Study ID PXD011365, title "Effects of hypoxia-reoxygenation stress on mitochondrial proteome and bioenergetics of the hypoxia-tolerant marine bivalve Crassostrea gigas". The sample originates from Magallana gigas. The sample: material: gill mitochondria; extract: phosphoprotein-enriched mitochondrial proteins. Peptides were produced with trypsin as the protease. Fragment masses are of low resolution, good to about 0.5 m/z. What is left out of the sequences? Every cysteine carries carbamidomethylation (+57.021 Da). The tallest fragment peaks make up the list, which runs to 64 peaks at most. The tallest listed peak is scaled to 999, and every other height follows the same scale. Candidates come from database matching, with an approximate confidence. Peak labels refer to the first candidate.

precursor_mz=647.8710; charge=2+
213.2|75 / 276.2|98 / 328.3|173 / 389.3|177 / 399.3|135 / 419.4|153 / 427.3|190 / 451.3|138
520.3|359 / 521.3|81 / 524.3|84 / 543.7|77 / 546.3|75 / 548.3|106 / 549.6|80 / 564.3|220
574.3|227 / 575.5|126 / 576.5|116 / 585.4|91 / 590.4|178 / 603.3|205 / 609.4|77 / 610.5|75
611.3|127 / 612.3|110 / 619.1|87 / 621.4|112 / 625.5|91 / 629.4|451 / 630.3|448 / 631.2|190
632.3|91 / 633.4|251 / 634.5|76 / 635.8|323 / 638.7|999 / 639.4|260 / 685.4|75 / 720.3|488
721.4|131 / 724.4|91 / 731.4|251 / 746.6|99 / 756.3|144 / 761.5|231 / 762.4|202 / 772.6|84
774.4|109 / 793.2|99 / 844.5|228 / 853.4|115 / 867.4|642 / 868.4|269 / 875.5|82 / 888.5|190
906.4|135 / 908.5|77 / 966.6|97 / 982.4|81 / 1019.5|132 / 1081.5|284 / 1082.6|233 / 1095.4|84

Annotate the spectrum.
y2+ +TR (276.2), y3+ +L (389.3), y5+ +TL (603.3), y6+ +Q (731.4), y7+ +I (844.5), y9++ +LE (543.7), b4+ (451.3), b5+ +I (564.3), b8+ +QTL (906.4), b9+ +L (1019.5), y5-H2O+ (585.4), b5-H2O+ (546.3), b8-H2O+ (888.5), prec-H2O++ (638.7)

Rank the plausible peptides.
(pyro)-QPLEIQTLLTR 95%

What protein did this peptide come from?
Caspase family p20 domain-containing protein (A0A8W8KUK1), residues 233 to 243 (shared; other genes: 3).

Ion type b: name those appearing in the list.
b4, b5, b8 and b9.